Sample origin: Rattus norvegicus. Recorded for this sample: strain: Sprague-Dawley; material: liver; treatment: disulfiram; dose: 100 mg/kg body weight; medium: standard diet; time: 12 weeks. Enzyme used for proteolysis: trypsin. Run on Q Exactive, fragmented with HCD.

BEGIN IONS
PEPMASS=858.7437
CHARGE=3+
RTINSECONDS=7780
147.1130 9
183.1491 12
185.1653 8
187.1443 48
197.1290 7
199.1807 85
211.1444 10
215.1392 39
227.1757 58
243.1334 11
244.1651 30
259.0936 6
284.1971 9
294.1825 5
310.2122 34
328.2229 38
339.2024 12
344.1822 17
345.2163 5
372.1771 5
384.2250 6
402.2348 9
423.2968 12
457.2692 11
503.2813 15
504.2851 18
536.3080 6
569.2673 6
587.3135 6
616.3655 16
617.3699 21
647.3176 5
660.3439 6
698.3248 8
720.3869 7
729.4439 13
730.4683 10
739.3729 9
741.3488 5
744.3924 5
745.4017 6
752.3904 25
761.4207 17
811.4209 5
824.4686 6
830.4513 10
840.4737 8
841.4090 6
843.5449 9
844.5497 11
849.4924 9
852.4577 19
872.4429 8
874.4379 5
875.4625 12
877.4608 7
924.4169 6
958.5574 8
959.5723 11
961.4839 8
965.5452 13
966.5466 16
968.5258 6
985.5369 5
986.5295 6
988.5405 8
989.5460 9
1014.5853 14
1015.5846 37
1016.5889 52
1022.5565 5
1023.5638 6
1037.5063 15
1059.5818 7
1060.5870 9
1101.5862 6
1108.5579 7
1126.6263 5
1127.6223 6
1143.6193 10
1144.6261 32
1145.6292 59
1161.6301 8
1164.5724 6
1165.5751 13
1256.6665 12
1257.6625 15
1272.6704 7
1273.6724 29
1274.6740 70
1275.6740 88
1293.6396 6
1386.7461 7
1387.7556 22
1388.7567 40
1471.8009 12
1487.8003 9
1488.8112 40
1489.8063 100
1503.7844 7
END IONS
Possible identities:
1. H[+57.0215]QHVFDETTLNSFMGLGQAAWK, 20%
2. HQH[+57.0215]VFDETTLNSFMGLGQAAWK, 15%
Precursor neutral mass: 2573.209 Da
Peak annotations for the first candidate:
147.1130  y1
660.3439  y6
830.4513  y8
961.4839  y9
1108.5579  y10